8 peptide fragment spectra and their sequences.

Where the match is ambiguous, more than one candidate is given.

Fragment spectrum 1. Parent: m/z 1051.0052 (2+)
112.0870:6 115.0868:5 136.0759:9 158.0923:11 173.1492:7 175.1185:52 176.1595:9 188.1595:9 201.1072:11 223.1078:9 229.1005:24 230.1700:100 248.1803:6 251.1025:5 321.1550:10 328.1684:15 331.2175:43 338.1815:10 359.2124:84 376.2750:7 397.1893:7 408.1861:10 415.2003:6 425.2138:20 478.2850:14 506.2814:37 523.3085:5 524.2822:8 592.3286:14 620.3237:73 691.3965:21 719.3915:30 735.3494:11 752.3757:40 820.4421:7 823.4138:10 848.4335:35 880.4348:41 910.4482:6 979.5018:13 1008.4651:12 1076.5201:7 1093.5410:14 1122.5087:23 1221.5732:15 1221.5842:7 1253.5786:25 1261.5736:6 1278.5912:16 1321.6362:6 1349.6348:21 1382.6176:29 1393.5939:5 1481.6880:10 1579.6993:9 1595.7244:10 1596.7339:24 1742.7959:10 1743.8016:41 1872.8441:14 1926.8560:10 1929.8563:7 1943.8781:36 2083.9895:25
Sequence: [TMT6plex]-EFNVEC[Carbamidomethyl]NVGAPMVSYR
Confidence: 0.99
Competing matches: none in contention
PTMs: a TMT 6/10/11-plex tag on the N-terminus and carbamidomethylation on C6 | Theoretical neutral mass: 2099.9971 Da | Precursor neutral mass: 2099.996 Da
Assignments:
112.0870 6 imm. R-17
115.0868 5 none
136.0759 9 imm. Y
158.0923 11 y1-17
173.1492 7 none
175.1185 52 y1
176.1595 9 none
188.1595 9 none
201.1072 11 int PM-28
223.1078 9 int SY-28
229.1005 24 int PM
230.1700 100 intact tag
248.1803 6 none
251.1025 5 int SY
321.1550 10 y2-17
328.1684 15 int PMV
331.2175 43 a1
338.1815 10 y2
359.2124 84 b1
376.2750 7 none
397.1893 7 none
408.1861 10 y3-17
415.2003 6 int PMVS
425.2138 20 y3
478.2850 14 a2
506.2814 37 b2
523.3085 5 none
524.2822 8 y4
592.3286 14 a3
620.3237 73 b3
691.3965 21 a4
719.3915 30 b4
735.3494 11 y6-17
752.3757 40 y6
820.4421 7 a5
823.4138 10 y7
848.4335 35 b5
880.4348 41 y8
910.4482 6 none
979.5018 13 y9
1008.4651 12 b6
1076.5201 7 y10-17
1093.5410 14 y10
1122.5087 23 b7
1221.5732 15 b8
1221.5842 7 none
1253.5786 25 y11
1261.5736 6 b9-17
1278.5912 16 b9
1321.6362 6 a10
1349.6348 21 b10
1382.6176 29 y12
1393.5939 5 none
1481.6880 10 y13
1579.6993 9 none
1595.7244 10 y14
1596.7339 24 none
1742.7959 10 y15
1743.8016 41 none
1872.8441 14 none
1926.8560 10 none
1929.8563 7 none
1943.8781 36 none
2083.9895 25 none

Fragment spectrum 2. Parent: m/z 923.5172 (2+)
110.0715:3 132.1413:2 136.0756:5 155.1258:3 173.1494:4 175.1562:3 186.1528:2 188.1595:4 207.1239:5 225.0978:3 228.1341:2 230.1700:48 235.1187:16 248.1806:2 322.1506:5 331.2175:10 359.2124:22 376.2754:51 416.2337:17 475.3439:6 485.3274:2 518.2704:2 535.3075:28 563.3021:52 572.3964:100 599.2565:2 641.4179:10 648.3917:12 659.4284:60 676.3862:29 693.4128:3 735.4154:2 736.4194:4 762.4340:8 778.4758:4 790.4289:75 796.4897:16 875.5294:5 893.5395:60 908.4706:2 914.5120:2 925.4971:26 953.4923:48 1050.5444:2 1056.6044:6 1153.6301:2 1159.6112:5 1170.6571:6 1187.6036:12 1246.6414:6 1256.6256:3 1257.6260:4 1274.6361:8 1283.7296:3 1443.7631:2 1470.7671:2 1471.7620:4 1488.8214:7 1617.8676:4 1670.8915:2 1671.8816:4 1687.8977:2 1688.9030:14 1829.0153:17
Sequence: [TMT6plex]-EGFINYPHSPVK[TMT6plex]
Confidence: 0.99
Competing matches: none in contention
PTMs: a TMT 6/10/11-plex tag on the N-terminus and a TMT 6/10/11-plex tag on K12 | Theoretical neutral mass: 1845.0191 Da | Precursor neutral mass: 1845.020 Da
Assignments:
110.0715 3 imm. H
132.1413 2 none
136.0756 5 imm. Y
155.1258 3 none
173.1494 4 none
175.1562 3 none
186.1528 2 none
188.1595 4 none
207.1239 5 int PH-28
225.0978 3 int HS
228.1341 2 int IN
230.1700 48 intact tag
235.1187 16 int PH
248.1806 2 none
322.1506 5 int PHS
331.2175 10 a1
359.2124 22 b1
376.2754 51 y1
416.2337 17 b2
475.3439 6 y2
485.3274 2 none
518.2704 2 int PHSPV
535.3075 28 a3
563.3021 52 b3
572.3964 100 y3
599.2565 2 none
641.4179 10 y4-18
648.3917 12 a4
659.4284 60 y4
676.3862 29 b4
693.4128 3 none
735.4154 2 y11-18^2+
736.4194 4 none
762.4340 8 a5
778.4758 4 y5-18
790.4289 75 b5
796.4897 16 y5
875.5294 5 y6-18
893.5395 60 y6
908.4706 2 none
914.5120 2 precursor-18^2+
925.4971 26 a6
953.4923 48 b6
1050.5444 2 b7
1056.6044 6 y7
1153.6301 2 none
1159.6112 5 a8
1170.6571 6 none
1187.6036 12 b8
1246.6414 6 a9
1256.6256 3 b9-18
1257.6260 4 b9-18 isotope
1274.6361 8 b9
1283.7296 3 y9
1443.7631 2 none
1470.7671 2 b11
1471.7620 4 none
1488.8214 7 none
1617.8676 4 none
1670.8915 2 none
1671.8816 4 none
1687.8977 2 none
1688.9030 14 none
1829.0153 17 none

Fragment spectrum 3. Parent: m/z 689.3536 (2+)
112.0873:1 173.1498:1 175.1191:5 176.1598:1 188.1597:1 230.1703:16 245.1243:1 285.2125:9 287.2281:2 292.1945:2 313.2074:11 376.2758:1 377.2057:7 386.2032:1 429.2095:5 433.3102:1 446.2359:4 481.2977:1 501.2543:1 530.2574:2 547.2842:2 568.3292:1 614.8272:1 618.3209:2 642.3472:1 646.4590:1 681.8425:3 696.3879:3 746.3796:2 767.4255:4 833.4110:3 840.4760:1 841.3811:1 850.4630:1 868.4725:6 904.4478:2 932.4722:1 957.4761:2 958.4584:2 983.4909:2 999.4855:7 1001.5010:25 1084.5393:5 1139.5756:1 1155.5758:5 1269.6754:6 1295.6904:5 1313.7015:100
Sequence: [TMT6plex]-M[Oxidation]PASQATPSSR
Confidence: 0.99
Competing matches: none in contention
PTMs: a TMT 6/10/11-plex tag on the N-terminus and oxidation on M1 | Theoretical neutral mass: 1376.6921 Da | Precursor neutral mass: 1376.693 Da
Assignments:
112.0873 1 imm. R-17
173.1498 1 none
175.1191 5 y1
176.1598 1 none
188.1597 1 none
230.1703 16 intact tag
245.1243 1 y2-17
285.2125 9 none
287.2281 2 none
292.1945 2 none
313.2074 11 none
376.2758 1 none
377.2057 7 b1
386.2032 1 none
429.2095 5 y4-17
433.3102 1 none
446.2359 4 y4
481.2977 1 b3-64
501.2543 1 y10^2+
530.2574 2 y5-17
547.2842 2 y5
568.3292 1 b4-64
614.8272 1 none
618.3209 2 y6
642.3472 1 none
646.4590 1 none
681.8425 3 none
696.3879 3 b5-64
746.3796 2 y7
767.4255 4 b6-64
833.4110 3 y8
840.4760 1 none
841.3811 1 none
850.4630 1 none
868.4725 6 b7-64
904.4478 2 y9
932.4722 1 b7
957.4761 2 none
958.4584 2 none
983.4909 2 y10-18
999.4855 7 none
1001.5010 25 y10
1084.5393 5 none
1139.5756 1 none
1155.5758 5 none
1269.6754 6 none
1295.6904 5 none
1313.7015 100 none

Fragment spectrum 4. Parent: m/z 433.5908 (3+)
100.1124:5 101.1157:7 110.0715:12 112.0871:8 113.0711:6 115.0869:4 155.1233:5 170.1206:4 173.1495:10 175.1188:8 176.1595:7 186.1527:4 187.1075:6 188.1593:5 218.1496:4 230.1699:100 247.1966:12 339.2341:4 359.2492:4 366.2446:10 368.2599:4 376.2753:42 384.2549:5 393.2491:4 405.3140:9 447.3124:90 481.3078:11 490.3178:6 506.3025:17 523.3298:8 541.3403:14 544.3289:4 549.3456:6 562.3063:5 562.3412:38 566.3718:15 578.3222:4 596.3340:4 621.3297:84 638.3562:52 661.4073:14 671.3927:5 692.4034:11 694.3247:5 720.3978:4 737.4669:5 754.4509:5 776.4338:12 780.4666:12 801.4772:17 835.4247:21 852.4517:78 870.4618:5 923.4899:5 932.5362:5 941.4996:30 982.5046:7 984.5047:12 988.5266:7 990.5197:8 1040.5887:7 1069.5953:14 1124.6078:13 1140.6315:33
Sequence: [TMT6plex]-HRDVDAK[TMT6plex]
Confidence: 0.99
Competing matches: none in contention
PTMs: a TMT 6/10/11-plex tag on the N-terminus and a TMT 6/10/11-plex tag on K7 | Theoretical neutral mass: 1297.7508 Da | Precursor neutral mass: 1297.751 Da
Assignments:
100.1124 5 none
101.1157 7 none
110.0715 12 imm. H
112.0871 8 imm. R-17
113.0711 6 none
115.0869 4 none
155.1233 5 none
170.1206 4 none
173.1495 10 none
175.1188 8 none
176.1595 7 none
186.1527 4 none
187.1075 6 none
188.1593 5 none
218.1496 4 none
230.1699 100 intact tag
247.1966 12 none
339.2341 4 a1
359.2492 4 y1-17
366.2446 10 none
368.2599 4 none
376.2753 42 y1
384.2549 5 none
393.2491 4 none
405.3140 9 none
447.3124 90 y2
481.3078 11 none
490.3178 6 none
506.3025 17 b2-17
523.3298 8 b2
541.3403 14 none
544.3289 4 y3-18
549.3456 6 none
562.3063 5 none
562.3412 38 y3
566.3718 15 none
578.3222 4 none
596.3340 4 none
621.3297 84 b3-17
638.3562 52 b3
661.4073 14 y4
671.3927 5 none
692.4034 11 none
694.3247 5 none
720.3978 4 b4-17
737.4669 5 none
754.4509 5 none
776.4338 12 y5
780.4666 12 none
801.4772 17 none
835.4247 21 b5-17
852.4517 78 b5
870.4618 5 none
923.4899 5 b6
932.5362 5 y6
941.4996 30 none
982.5046 7 none
984.5047 12 none
988.5266 7 none
990.5197 8 none
1040.5887 7 none
1069.5953 14 none
1124.6078 13 none
1140.6315 33 none

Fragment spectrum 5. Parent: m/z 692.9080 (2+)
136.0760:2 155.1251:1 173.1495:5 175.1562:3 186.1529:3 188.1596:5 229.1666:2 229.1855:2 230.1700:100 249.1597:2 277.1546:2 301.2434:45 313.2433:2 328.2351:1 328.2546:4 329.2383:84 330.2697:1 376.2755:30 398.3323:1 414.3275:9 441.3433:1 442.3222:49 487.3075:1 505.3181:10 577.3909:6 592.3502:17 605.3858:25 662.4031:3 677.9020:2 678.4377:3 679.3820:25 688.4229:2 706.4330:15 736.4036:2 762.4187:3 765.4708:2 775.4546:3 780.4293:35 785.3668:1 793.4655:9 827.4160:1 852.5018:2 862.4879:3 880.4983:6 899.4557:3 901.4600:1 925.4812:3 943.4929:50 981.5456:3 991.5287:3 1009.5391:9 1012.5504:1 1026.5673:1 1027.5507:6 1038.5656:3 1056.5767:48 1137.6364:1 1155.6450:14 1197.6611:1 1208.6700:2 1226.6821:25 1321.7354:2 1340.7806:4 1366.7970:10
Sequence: [TMT6plex]-VIYTSSEK[TMT6plex]
Confidence: 0.99
Competing matches: none in contention
PTMs: a TMT 6/10/11-plex tag on the N-terminus and a TMT 6/10/11-plex tag on K8 | Theoretical neutral mass: 1383.8015 Da | Precursor neutral mass: 1383.801 Da
Assignments:
136.0760 2 imm. Y
155.1251 1 none
173.1495 5 none
175.1562 3 none
186.1529 3 none
188.1596 5 none
229.1666 2 none
229.1855 2 none
230.1700 100 intact tag
249.1597 2 int IY-28
277.1546 2 int IY
301.2434 45 a1
313.2433 2 none
328.2351 1 none
328.2546 4 none
329.2383 84 b1
330.2697 1 none
376.2755 30 y1
398.3323 1 none
414.3275 9 a2
441.3433 1 none
442.3222 49 b2
487.3075 1 y2-18
505.3181 10 y2
577.3909 6 a3
592.3502 17 y3
605.3858 25 b3
662.4031 3 none
677.9020 2 none
678.4377 3 a4
679.3820 25 y4
688.4229 2 b4-18
706.4330 15 b4
736.4036 2 none
762.4187 3 y5-18
765.4708 2 a5
775.4546 3 b5-18
780.4293 35 y5
785.3668 1 none
793.4655 9 b5
827.4160 1 none
852.5018 2 a6
862.4879 3 b6-18
880.4983 6 b6
899.4557 3 none
901.4600 1 none
925.4812 3 y6-18
943.4929 50 y6
981.5456 3 a7
991.5287 3 b7-18
1009.5391 9 b7
1012.5504 1 none
1026.5673 1 none
1027.5507 6 none
1038.5656 3 y7-18
1056.5767 48 y7
1137.6364 1 none
1155.6450 14 none
1197.6611 1 none
1208.6700 2 none
1226.6821 25 none
1321.7354 2 none
1340.7806 4 none
1366.7970 10 none

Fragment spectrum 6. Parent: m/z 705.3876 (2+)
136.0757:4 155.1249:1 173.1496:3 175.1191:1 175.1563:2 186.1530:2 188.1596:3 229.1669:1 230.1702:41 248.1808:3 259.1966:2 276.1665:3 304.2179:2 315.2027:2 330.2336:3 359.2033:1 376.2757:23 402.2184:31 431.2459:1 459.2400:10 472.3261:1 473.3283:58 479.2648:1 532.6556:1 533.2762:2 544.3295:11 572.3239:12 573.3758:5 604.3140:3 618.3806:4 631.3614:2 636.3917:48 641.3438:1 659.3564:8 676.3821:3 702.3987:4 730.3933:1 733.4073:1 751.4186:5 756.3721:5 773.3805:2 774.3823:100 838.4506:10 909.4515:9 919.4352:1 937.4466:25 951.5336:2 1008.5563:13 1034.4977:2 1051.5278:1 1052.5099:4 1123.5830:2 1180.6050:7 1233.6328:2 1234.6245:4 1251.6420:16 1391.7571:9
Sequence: [TMT6plex]-GDGLSDYPK[TMT6plex]
Confidence: 0.99
Competing matches: none in contention
PTMs: a TMT 6/10/11-plex tag on the N-terminus and a TMT 6/10/11-plex tag on K9 | Theoretical neutral mass: 1408.7604 Da | Precursor neutral mass: 1408.761 Da
Assignments:
136.0757 4 imm. Y
155.1249 1 none
173.1496 3 none
175.1191 1 none
175.1563 2 none
186.1530 2 none
188.1596 3 none
229.1669 1 none
230.1702 41 intact tag
248.1808 3 none
259.1966 2 a1
276.1665 3 none
304.2179 2 none
315.2027 2 none
330.2336 3 none
359.2033 1 none
376.2757 23 y1
402.2184 31 b2
431.2459 1 a3
459.2400 10 b3
472.3261 1 none
473.3283 58 y2
479.2648 1 none
532.6556 1 none
533.2762 2 none
544.3295 11 a4
572.3239 12 b4
573.3758 5 none
604.3140 3 none
618.3806 4 y3-18
631.3614 2 a5
636.3917 48 y3
641.3438 1 b5-18
659.3564 8 b5
676.3821 3 none
702.3987 4 none
730.3933 1 none
733.4073 1 y4-18
751.4186 5 y4
756.3721 5 b6-18
773.3805 2 none
774.3823 100 b6
838.4506 10 y5
909.4515 9 a7
919.4352 1 b7-18
937.4466 25 b7
951.5336 2 y6
1008.5563 13 y7
1034.4977 2 b8
1051.5278 1 none
1052.5099 4 none
1123.5830 2 y8
1180.6050 7 none
1233.6328 2 none
1234.6245 4 none
1251.6420 16 none
1391.7571 9 none

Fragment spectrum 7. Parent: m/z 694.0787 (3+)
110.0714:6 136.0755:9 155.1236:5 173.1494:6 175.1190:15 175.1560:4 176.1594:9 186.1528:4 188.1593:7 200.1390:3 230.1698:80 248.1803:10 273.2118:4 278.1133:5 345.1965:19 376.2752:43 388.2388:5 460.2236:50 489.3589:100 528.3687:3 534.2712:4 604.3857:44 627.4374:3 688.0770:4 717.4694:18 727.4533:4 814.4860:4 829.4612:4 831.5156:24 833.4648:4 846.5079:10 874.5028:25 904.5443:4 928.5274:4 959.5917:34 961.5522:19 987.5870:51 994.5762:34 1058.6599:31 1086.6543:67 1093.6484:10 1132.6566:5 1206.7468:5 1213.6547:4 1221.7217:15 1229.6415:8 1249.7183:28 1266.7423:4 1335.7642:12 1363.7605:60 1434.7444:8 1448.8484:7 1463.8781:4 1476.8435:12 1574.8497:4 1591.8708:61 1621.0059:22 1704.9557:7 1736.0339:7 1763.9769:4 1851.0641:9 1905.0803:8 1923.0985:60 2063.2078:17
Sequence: [TMT6plex]-DDGK[TMT6plex]LVYNIDLK[TMT6plex]
Confidence: 0.99
Competing matches: none in contention
PTMs: a TMT 6/10/11-plex tag on the N-terminus, a TMT 6/10/11-plex tag on K4 and a TMT 6/10/11-plex tag on K12 | Theoretical neutral mass: 2079.2184 Da | Precursor neutral mass: 2079.214 Da
Assignments:
110.0714 6 none
136.0755 9 imm. Y
155.1236 5 none
173.1494 6 none
175.1190 15 none
175.1560 4 none
176.1594 9 none
186.1528 4 none
188.1593 7 none
200.1390 3 none
230.1698 80 intact tag
248.1803 10 none
273.2118 4 none
278.1133 5 int YN
345.1965 19 b1
376.2752 43 y1
388.2388 5 none
460.2236 50 b2
489.3589 100 y2
528.3687 3 int GK[TMT6plex]L
534.2712 4 none
604.3857 44 y3
627.4374 3 int GK[TMT6plex]LV
688.0770 4 precursor-18^3+
717.4694 18 y4
727.4533 4 none
814.4860 4 y5-17
829.4612 4 none
831.5156 24 y5
833.4648 4 none
846.5079 10 a4
874.5028 25 b4
904.5443 4 none
928.5274 4 none
959.5917 34 a5
961.5522 19 none
987.5870 51 b5
994.5762 34 y6
1058.6599 31 a6
1086.6543 67 b6
1093.6484 10 y7
1132.6566 5 none
1206.7468 5 none
1213.6547 4 none
1221.7217 15 a7
1229.6415 8 none
1249.7183 28 b7
1266.7423 4 none
1335.7642 12 a8
1363.7605 60 b8
1434.7444 8 none
1448.8484 7 a9
1463.8781 4 none
1476.8435 12 b9
1574.8497 4 b10-17
1591.8708 61 b10
1621.0059 22 y10
1704.9557 7 b11
1736.0339 7 y11
1763.9769 4 none
1851.0641 9 none
1905.0803 8 none
1923.0985 60 none
2063.2078 17 none

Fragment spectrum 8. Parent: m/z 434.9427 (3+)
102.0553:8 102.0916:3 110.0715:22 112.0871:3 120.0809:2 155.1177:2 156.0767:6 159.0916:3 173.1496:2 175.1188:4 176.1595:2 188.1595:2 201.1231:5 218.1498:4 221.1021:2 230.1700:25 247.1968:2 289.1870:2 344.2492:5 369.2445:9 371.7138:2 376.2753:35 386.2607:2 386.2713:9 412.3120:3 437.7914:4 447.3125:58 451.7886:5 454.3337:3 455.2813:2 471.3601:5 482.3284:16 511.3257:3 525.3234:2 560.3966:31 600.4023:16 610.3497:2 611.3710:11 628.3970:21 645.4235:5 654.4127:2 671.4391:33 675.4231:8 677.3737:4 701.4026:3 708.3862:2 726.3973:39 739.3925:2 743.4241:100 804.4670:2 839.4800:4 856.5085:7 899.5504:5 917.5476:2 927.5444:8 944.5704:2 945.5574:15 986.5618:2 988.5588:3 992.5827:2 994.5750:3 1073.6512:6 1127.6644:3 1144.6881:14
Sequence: [TMT6plex]-RLEDIAK[TMT6plex]
Confidence: 0.99
Competing matches: none in contention
PTMs: a TMT 6/10/11-plex tag on the N-terminus and a TMT 6/10/11-plex tag on K7 | Theoretical neutral mass: 1301.8073 Da | Precursor neutral mass: 1301.806 Da
Assignments:
102.0553 8 imm. E
102.0916 3 none
110.0715 22 none
112.0871 3 imm. R-17
120.0809 2 none
155.1177 2 none
156.0767 6 none
159.0916 3 none
173.1496 2 none
175.1188 4 none
176.1595 2 none
188.1595 2 none
201.1231 5 none
218.1498 4 none
221.1021 2 none
230.1700 25 intact tag
247.1968 2 none
289.1870 2 none
344.2492 5 none
369.2445 9 none
371.7138 2 none
376.2753 35 y1
386.2607 2 none
386.2713 9 b1
412.3120 3 none
437.7914 4 none
447.3125 58 y2
451.7886 5 none
454.3337 3 none
455.2813 2 none
471.3601 5 a2
482.3284 16 b2-17
511.3257 3 none
525.3234 2 none
560.3966 31 y3
600.4023 16 a3
610.3497 2 none
611.3710 11 b3-17
628.3970 21 b3
645.4235 5 none
654.4127 2 none
671.4391 33 none
675.4231 8 y4
677.3737 4 none
701.4026 3 none
708.3862 2 none
726.3973 39 b4-17
739.3925 2 none
743.4241 100 b4
804.4670 2 y5
839.4800 4 b5-17
856.5085 7 b5
899.5504 5 a6
917.5476 2 y6
927.5444 8 b6
944.5704 2 none
945.5574 15 none
986.5618 2 none
988.5588 3 none
992.5827 2 none
994.5750 3 none
1073.6512 6 none
1127.6644 3 none
1144.6881 14 none

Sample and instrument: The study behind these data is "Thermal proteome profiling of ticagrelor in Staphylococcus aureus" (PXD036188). The specimen is from Staphylococcus aureus. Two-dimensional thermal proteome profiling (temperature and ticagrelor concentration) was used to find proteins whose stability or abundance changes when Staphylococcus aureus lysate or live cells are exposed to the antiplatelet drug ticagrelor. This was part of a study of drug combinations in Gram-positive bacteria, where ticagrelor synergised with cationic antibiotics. Cleavage enzyme: trypsin. The instrument used was Q Exactive.